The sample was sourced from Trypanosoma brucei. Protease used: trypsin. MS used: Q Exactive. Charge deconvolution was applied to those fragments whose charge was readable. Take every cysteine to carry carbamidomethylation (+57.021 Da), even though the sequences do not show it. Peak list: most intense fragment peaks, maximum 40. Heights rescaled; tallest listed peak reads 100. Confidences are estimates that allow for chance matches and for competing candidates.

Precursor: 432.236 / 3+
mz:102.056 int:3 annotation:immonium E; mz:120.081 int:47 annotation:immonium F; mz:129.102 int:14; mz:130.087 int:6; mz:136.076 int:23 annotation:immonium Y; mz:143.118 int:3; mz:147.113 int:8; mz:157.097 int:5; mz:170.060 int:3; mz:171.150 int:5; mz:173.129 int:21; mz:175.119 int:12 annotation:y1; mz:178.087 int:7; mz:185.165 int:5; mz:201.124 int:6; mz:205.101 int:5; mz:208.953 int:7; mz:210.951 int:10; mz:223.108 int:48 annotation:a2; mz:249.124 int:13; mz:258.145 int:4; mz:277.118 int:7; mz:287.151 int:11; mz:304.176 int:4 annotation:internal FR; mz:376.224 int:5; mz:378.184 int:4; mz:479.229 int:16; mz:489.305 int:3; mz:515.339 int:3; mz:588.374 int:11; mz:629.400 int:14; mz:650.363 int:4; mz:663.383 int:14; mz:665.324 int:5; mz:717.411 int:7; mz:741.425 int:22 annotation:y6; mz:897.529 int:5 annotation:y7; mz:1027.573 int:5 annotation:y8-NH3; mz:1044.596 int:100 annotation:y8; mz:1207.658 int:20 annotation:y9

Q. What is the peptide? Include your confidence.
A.
  SYFRPELINR 99%